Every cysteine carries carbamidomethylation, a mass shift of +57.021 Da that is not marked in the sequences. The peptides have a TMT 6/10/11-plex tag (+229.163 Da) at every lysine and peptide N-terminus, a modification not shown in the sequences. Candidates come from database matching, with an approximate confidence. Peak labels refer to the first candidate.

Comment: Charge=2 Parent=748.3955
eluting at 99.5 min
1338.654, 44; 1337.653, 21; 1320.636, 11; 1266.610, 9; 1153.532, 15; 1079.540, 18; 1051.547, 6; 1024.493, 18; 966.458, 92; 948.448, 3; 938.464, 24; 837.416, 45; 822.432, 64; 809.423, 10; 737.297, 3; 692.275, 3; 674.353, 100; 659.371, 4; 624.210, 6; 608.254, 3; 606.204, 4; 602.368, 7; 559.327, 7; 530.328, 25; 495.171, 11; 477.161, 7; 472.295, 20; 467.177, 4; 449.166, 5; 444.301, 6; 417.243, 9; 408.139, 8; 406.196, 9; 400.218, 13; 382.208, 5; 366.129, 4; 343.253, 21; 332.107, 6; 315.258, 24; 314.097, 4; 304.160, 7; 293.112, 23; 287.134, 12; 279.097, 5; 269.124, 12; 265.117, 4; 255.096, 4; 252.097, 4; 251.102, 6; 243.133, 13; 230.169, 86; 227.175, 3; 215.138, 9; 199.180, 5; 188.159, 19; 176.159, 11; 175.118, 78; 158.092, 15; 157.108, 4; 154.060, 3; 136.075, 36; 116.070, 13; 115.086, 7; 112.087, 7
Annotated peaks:
m/z 175.118: y1 +R
m/z 304.160: y2 +E
m/z 417.243: y3 +L
m/z 530.328: y4 +I
m/z 659.371: y5 +E
m/z 822.432: y6 +Y
m/z 1024.493: y8 +SD
m/z 1153.532: y9 +E
m/z 343.253: b1 +L
m/z 472.295: b2 +E
m/z 559.327: b3 +S
m/z 674.353: b4 +D
m/z 837.416: b5 +Y
m/z 966.458: b6 +E
m/z 1079.540: b7 +I
m/z 157.108: y1-H2O
m/z 158.092: y1-NH3
m/z 287.134: y2-NH3
m/z 400.218: y3-NH3
m/z 948.448: b6-H2O
m/z 315.258: a1
m/z 444.301: a2
m/z 809.423: a5
m/z 938.464: a6
m/z 1051.547: a7
m/z 199.180: internal IL-CO
m/z 215.138: internal EI-CO
m/z 227.175: internal IL
m/z 243.133: internal EI
m/z 251.102: internal DY-CO
m/z 265.117: internal YE-CO
m/z 279.097: internal DY
m/z 293.112: internal YE
m/z 314.097: internal ESD-H2O
m/z 332.107: internal ESD
m/z 366.129: internal SDY
m/z 406.196: internal YEI
m/z 408.139: internal DYE
m/z 495.171: internal ESDY
m/z 112.087: imm(R-NH3)
m/z 136.075: imm(Y)
m/z 230.169: cleaved tag
Top hit: LESDYEILER
Match confidence: firm, 99%
Alternatives: nothing close
Modifications: only the fixed ones; Molecular formula: C63[13C]4H107N14[15N]O23; Backbone bonds with an ion: 9 of 9

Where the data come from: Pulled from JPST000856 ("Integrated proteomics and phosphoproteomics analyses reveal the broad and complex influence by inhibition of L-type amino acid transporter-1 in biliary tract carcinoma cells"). Sample origin: Homo sapiens. Experimental condition: strain: KKU-213; material: biliary tract cancer cells; extract: whole proteome. The digestion used trypsin. The spectra were recorded on Q Exactive.